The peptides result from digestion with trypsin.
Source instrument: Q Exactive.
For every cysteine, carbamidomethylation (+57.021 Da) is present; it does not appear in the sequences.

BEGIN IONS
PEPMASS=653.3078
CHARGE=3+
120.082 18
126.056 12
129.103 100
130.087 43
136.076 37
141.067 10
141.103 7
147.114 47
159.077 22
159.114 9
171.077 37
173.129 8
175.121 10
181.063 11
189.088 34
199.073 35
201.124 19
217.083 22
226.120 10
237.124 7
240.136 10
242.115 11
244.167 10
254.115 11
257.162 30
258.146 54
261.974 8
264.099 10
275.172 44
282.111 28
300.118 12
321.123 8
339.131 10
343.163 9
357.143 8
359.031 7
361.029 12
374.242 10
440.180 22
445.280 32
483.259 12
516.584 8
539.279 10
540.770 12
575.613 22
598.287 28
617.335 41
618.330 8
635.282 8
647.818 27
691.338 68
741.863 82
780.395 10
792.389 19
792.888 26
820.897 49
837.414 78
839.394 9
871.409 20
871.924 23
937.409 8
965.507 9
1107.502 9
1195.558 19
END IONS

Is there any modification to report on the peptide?
No.

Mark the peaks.
m/z 129.103: y1-H2O
m/z 130.087: y1-NH3
m/z 136.076: Imm-Y
m/z 141.067: int TG-H2O
m/z 147.114: y1
m/z 159.077: int TG
m/z 189.088: a2
m/z 199.073: b2-H2O
m/z 217.083: b2
m/z 257.162: y2-H2O
m/z 258.146: y2-NH3
m/z 275.172: y2
m/z 300.118: b3-H2O
m/z 343.163: int GDAV
m/z 357.143: b4-H2O
m/z 374.242: y3
m/z 445.280: y4
m/z 483.259: y9^2
m/z 540.770: y10^2
m/z 598.287: y11^2
m/z 617.335: y6
m/z 647.818: y12^2
m/z 691.338: y13^2
m/z 741.863: y14^2
m/z 780.395: y7
m/z 792.389: y15^2
m/z 792.888: y15^2 M+1
m/z 820.897: y16^2
m/z 837.414: y8
m/z 871.409: y17^2
m/z 965.507: y9
m/z 1195.558: y11

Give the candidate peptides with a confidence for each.
ESTGTTSVDDKGYGDAVQK
Certainty: 0.99
Alternative assignments: nothing close

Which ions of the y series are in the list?
y1, y2, y3, y4, y6, y7, y8, y9, y10, y11, y12, y13, y14, y15, y16 and y17.

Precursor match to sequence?
Against the calculated m/z of 653.3044, the error is +5.3 ppm.

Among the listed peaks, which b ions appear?
b2.

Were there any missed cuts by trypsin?
The number of missed sites is 1: after K11.